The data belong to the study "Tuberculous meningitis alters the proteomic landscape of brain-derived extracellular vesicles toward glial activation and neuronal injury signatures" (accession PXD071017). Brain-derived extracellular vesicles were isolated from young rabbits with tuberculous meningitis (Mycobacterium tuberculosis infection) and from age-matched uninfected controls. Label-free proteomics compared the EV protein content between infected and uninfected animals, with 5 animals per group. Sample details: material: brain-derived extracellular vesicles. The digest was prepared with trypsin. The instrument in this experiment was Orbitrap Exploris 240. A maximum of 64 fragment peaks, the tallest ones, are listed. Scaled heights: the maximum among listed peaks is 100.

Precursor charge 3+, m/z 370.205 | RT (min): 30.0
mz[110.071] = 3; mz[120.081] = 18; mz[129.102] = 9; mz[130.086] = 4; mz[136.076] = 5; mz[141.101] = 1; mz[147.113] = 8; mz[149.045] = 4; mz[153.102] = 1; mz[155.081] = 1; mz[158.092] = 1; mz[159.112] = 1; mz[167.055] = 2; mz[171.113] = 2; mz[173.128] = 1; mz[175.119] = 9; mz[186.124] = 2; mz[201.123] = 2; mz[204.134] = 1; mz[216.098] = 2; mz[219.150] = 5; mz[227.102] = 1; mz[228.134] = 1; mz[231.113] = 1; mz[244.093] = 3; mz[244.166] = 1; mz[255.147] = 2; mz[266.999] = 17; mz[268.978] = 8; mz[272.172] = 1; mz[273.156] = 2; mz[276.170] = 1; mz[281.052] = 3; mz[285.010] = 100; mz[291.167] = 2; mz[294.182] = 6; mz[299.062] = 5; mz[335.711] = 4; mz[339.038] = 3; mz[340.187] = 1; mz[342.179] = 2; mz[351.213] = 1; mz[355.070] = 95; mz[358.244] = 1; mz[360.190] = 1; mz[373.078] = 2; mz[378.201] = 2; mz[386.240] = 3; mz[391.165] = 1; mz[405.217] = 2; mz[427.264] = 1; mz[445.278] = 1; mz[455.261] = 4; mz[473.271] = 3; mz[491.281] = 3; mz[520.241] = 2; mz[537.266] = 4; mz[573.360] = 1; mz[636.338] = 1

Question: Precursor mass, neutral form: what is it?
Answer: 1107.593 Da, i.e. (m/z − 1.00728) × 3.

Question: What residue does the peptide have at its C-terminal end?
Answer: Lysine, i.e. K.

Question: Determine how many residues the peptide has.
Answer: Residues: 10.

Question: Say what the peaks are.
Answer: y1 = 147.113 | y2 = 294.182 | y4 = 537.266 | y5 = 636.338 | b2 = 186.124 | b3 = 273.156 | b4 = 386.240 | b5 = 473.271 | y1-H2O = 129.102 | y1-NH3 = 130.086 | y2-H2O = 276.170 | y3-H2O = 405.217 | y4-NH3 = 520.241 | b3-H2O = 255.147 | b5-H2O = 455.261 | b5-H2O^2 = 228.134 | a4 = 358.244 | a5 = 445.278 | imm(F) = 120.081

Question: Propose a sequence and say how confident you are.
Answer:
1) KGSLSVNEFK (confidence 0.99)

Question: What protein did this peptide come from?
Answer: Protein S100-A13 (S100A13, G1SI83), residues 30 to 39.

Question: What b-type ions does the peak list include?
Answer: b2, b3, b4 and b5.